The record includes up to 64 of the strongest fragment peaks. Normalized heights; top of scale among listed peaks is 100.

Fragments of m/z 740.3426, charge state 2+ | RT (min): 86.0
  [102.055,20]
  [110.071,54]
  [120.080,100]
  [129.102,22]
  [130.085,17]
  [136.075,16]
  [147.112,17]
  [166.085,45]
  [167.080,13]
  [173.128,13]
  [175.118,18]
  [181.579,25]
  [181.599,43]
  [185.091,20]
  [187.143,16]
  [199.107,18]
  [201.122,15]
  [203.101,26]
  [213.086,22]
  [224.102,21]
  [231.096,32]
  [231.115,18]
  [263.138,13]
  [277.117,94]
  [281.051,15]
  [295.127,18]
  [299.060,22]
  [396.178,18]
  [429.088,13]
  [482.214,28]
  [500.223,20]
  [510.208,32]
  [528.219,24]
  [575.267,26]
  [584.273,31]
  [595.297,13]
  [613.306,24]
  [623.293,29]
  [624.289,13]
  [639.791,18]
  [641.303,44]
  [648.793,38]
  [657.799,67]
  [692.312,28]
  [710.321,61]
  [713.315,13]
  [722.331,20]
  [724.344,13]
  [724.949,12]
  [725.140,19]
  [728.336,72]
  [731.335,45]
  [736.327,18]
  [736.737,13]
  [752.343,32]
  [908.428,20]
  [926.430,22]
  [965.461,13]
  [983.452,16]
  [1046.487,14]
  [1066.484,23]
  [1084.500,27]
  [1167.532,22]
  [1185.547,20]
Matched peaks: y1 +F = 166.085, y2 +E = 295.127, y3 +T = 396.178, y7 = 752.343, b5 = 528.219, b6 +L = 641.303, b7 +S = 728.336, b9 +PT = 926.430, b10 +G = 983.452, b11 +T = 1084.500, b12 +T = 1185.547, b13 2+ +E = 657.799, y2-H2O = 277.117, b5-H2O = 510.208, b6-H2O = 623.293, b7-H2O = 710.321, b9-H2O = 908.428, b11-H2O = 1066.484, b12-H2O = 1167.532, b12-H2O 2+ = 584.273, b13-H2O 2+ = 648.793, a1 = 102.055, a5 = 500.223, a6 = 613.306, prec-H2O 2+ = 731.335, int. SP-H2O = 167.080, int. LS-CO = 173.128, int. SP = 185.091, int. PT = 199.107, int. LS = 201.122, int. TT = 203.101, int. TE-H2O = 213.086, int. TE = 231.096, immonium H = 110.071, immonium F = 120.080
Top candidate: EGFGHLSPTGTTEF [near certain, 99%]
Mods: none; Chemical formula: C66H94N16O23; Calculated monoisotopic mass: 1478.6678 Da; Matched intensity: 69%; Cleavages seen: 8 of 13; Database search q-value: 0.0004; Protein match: Fibrinogen gamma chain (FGG, P02679); Measured neutral mass: 1478.671 Da; Order not shown by the fragments: E1-H5, P8-T9

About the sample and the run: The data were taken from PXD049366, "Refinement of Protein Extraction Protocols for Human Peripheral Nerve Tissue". Sample species: Homo sapiens. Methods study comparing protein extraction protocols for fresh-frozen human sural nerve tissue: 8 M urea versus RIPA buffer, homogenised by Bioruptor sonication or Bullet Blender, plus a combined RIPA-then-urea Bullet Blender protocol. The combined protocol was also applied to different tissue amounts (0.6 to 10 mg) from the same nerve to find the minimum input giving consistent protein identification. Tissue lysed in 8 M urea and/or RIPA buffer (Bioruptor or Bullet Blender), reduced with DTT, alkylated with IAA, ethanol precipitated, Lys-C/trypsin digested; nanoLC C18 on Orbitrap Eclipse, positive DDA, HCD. Sample conditions: material: sural nerve tissue, fresh frozen; extract: RIPA buffer then 8 M urea, Bullet Blender; dose: 10000 µg tissue. Digestion: trypsin. Spectra were acquired by HCD fragmentation; the instrument was Orbitrap Eclipse.